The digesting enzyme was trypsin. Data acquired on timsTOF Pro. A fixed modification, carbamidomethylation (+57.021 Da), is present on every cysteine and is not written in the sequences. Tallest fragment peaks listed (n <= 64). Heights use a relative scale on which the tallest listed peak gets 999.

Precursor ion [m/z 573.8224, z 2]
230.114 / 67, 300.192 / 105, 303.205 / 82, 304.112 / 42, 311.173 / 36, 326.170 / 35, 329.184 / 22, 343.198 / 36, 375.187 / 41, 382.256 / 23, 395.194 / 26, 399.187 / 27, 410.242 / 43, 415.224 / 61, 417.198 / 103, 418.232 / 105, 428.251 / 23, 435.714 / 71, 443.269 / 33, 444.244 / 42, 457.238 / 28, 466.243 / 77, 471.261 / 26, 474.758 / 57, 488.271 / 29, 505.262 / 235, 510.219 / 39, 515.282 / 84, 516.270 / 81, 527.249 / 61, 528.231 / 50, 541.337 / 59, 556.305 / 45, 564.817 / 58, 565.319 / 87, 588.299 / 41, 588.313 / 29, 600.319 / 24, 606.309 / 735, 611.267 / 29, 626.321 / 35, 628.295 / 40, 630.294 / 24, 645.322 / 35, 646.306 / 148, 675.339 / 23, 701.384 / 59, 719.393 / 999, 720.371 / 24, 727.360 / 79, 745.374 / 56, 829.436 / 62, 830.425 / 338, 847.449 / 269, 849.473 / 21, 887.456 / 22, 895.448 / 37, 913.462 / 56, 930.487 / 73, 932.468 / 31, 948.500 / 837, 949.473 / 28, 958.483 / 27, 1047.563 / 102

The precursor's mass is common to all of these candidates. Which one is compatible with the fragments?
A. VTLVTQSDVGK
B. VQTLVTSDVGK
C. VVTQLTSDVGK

Result: C, VVTQLTSDVGK.

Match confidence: 99%
Labelled peaks: {"230.114": "int TQ", "300.192": "b3+", "303.205": "y3+", "304.112": "int TSD", "311.173": "int VTQ-H2O", "329.184": "int VTQ", "343.198": "int TQL", "410.242": "b4-H2O+", "415.224": "y8-H2O++", "417.198": "int LTSD", "418.232": "y4+", "428.251": "b4+", "444.244": "int TQLT", "466.243": "y9-NH3++", "474.758": "y9++", "505.262": "y5+", "515.282": "y10-H2O++", "541.337": "b5+", "564.817": "precursor-H2O++", "565.319": "precursor-NH3++", "588.299": "y6-H2O+", "606.309": "y6+", "701.384": "y7-H2O+", "719.393": "y7+", "829.436": "y8-H2O+", "830.425": "y8-NH3+", "847.449": "y8+", "930.487": "y9-H2O+", "948.500": "y9+", "1047.563": "y10+"}